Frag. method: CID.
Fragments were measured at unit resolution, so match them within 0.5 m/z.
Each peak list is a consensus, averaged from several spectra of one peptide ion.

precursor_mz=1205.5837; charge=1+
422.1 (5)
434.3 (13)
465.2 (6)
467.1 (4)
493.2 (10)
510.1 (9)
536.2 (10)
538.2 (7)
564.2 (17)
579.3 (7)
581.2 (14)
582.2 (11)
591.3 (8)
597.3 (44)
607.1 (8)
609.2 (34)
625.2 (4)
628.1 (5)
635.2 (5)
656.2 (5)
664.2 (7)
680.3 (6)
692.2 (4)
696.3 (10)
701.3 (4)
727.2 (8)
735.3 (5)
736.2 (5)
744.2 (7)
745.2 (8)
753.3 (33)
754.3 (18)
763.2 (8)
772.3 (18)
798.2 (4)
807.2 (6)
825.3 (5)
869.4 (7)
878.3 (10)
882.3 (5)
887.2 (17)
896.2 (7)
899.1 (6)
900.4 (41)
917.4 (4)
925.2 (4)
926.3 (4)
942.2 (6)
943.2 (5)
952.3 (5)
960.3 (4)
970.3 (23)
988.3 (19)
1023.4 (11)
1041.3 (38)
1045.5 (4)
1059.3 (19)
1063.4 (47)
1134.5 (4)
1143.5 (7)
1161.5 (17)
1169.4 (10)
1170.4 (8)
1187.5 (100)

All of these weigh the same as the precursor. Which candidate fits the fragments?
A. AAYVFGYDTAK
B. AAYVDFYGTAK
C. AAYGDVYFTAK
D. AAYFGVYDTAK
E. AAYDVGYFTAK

Option D: AAYFGVYDTAK. Matching the b and y ions to the spectrum gives 10 for A, 6 for B, 6 for C, 13 for D and 6 for E.

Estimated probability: 99%
Annotated peaks: 510.1 is b5, 581.2 is a6, 597.3 is y5, 609.2 is b6, 696.3 is y6, 753.3 is y7, 772.3 is b7, 887.2 is b8, 900.4 is y8, 970.3 is b9-18, 988.3 is b9, 1041.3 is b10-18, 1059.3 is b10, 1063.4 is y9, 1134.5 is y10, 1187.5 is precursor-18